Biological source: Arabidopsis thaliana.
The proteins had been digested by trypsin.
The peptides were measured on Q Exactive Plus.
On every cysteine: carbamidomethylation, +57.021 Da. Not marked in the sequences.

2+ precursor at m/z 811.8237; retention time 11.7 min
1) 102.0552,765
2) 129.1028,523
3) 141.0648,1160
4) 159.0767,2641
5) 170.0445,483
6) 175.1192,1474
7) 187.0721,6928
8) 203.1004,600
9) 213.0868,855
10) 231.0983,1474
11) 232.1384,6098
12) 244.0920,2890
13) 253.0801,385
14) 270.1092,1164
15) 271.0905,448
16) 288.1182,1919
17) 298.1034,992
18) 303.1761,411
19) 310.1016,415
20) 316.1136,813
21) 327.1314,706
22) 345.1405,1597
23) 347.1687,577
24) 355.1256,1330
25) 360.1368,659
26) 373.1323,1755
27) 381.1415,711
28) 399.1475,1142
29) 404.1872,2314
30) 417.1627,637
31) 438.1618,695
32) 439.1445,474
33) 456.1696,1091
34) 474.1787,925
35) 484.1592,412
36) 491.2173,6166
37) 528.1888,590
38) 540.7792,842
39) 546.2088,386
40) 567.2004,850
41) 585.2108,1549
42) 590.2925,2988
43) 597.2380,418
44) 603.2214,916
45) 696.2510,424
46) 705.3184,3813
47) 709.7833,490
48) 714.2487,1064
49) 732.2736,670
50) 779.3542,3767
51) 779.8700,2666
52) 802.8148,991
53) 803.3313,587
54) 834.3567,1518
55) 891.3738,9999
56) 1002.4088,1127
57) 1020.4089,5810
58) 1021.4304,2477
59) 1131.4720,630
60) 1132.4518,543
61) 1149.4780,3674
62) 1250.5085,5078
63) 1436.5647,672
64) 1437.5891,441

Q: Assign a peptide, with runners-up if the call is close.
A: GEGETEEGEDVSGDGR
Conf.: 0.99
Close rivals: none in contention

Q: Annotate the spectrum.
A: 102.0552 = Imm-E, 159.0767 = a2, 175.1192 = y1, 187.0721 = b2, 203.1004 = internal-ET-CO, 213.0868 = internal-ET-H2O, 231.0983 = internal-ET, 232.1384 = y2, 244.0920 = b3, 270.1092 = internal-GET-H2O, 288.1182 = internal-GET, 298.1034 = internal-EGE-H2O, 316.1136 = internal-EGE, 345.1405 = a4, 347.1687 = y3, 355.1256 = b4-H2O, 360.1368 = internal-ETE, 373.1323 = b4, 404.1872 = y4, 417.1627 = internal-EGET, 456.1696 = b5-H2O, 474.1787 = b5, 491.2173 = y5, 585.2108 = b6-H2O, 590.2925 = y6, 603.2214 = b6, 705.3184 = y7, 709.7833 = y14-H2O++, 714.2487 = b7-H2O, 732.2736 = b7, 802.8148 = p-H2O++, 834.3567 = y8, 891.3738 = y9, 1002.4088 = y10-H2O, 1020.4089 = y10, 1131.4720 = y11-H2O, 1132.4518 = y11-NH3, 1149.4780 = y11, 1250.5085 = y12, 1436.5647 = y14

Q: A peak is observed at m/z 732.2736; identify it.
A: Peak m/z 732.2736 -> b7: the first 7 residues (GEGETEE), charge 1+.